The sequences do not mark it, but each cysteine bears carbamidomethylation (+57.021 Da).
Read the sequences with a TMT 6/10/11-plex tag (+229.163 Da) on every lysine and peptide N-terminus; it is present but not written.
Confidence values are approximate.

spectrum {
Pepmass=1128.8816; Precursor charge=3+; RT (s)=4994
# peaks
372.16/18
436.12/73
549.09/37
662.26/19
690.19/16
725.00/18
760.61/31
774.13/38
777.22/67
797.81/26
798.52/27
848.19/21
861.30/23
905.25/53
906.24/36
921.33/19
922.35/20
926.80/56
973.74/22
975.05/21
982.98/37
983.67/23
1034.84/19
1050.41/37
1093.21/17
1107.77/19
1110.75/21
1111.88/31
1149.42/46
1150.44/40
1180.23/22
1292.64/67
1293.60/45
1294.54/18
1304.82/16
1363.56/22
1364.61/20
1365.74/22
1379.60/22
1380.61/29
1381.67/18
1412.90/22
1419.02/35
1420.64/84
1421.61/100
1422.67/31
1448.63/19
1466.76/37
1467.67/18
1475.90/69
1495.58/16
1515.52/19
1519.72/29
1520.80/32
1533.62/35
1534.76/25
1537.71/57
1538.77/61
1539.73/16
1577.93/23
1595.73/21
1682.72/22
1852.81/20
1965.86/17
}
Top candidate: NTESLFEELSSAGSGLIGDVDEGADLLGM[+15.9949]GR [confident, 99%]
Modified residues: oxidation on M29 | Elemental formula: C139[13C]4H231N36[15N]O55S | Precursor mass error: -0.3 ppm | Matched intensity: 59% | Protein match: C-Jun-amino-terminal kinase-interacting protein 4 (SPAG9, O60271) | Protein positions: 378-408 | Species: Homo sapiens | Observed mass: 3383.623 Da
Fragment matches:
436.12  y4+
549.09  y5+
662.26  y6+
774.13  b5+
777.22  y7+
797.81  b13++
848.19  y8+
905.25  y9+
906.24  y9+ isotope
921.33  b6+
926.80  b16++
982.98  b17++
1050.41  b7+
1149.42  y11+
1150.44  y11+ isotope
1292.64  b9+
1293.60  b9+ isotope
1304.82  b24++
1363.56  y13+
1364.61  y13+ isotope
1379.60  b10+
1419.02  b26++
1420.64  y14+
1448.63  b11-H2O+
1466.76  b11+
1467.67  b11+ isotope
1519.72  b12-H2O+
1533.62  y15+
1534.76  y15+ isotope
1537.71  b12+
1538.77  b12+ isotope

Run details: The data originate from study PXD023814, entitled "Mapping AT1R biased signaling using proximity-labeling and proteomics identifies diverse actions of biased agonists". Sample species: Homo sapiens. Conditions of this sample: material: cells (streptavidin-enriched proximity-labeled proteins); genotype: doxycycline-inducible AT1R-APEX overexpression; extract: biotin-streptavidin enrichment; method: TMT multiplexed labeling, Orbitrap. The proteins were cleaved with trypsin. Note that fragmentation was by CID. MS2 resolution: low (0.5 m/z tolerance).